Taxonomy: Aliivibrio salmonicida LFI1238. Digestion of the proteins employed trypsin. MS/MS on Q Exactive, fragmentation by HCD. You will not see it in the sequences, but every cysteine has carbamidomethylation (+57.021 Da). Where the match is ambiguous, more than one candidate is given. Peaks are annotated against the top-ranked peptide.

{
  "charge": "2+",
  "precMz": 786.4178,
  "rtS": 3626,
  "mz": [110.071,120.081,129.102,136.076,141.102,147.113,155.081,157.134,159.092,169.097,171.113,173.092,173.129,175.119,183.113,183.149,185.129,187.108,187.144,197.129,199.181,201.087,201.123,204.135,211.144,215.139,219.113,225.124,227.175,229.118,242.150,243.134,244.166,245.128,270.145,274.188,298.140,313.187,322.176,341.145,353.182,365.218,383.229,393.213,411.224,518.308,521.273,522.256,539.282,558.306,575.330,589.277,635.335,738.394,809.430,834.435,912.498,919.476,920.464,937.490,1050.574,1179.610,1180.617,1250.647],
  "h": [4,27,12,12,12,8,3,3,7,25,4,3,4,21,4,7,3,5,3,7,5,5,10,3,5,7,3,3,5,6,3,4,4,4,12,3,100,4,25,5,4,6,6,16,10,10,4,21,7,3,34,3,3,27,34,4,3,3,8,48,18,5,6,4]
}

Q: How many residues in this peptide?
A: Residue count: 14.

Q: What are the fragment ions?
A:
175.12 y1+
274.19 y2+
518.31 y4+
575.33 y5+
738.39 y6+
809.43 y7+
937.49 y8+
1050.57 y9+
1179.61 y10+
1250.65 y11+
225.12 b2+
322.18 b3+
393.21 b4+
522.26 b5+
635.34 b6+
834.44 b8+
558.31 y5-NH3+
920.46 y8-NH3+
197.13 a2+
365.22 a4+
141.10 int. PA-CO
155.08 int. GP
169.10 int. PA
173.09 int. AE-CO
183.15 int. LP-CO
201.09 int. AE
211.14 int. LP
215.14 int. EI-CO
242.15 int. IQ
243.13 int. EI
245.13 int. PF
298.14 int. PAE
313.19 int. IQA
411.22 int. LPAE
539.28 int. PAEIQ
120.08 F immonium
136.08 Y immonium
1180.62 y10+ M+1

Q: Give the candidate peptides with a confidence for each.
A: [-17.0265]-QLPAEIQAYGPFVR
Posterior probability: 99%
Lower-ranked matches: nothing close

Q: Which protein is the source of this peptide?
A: Lipoprotein, may be involved in cell division (VSAL_II0640, B6ERR0), residues 155 to 168.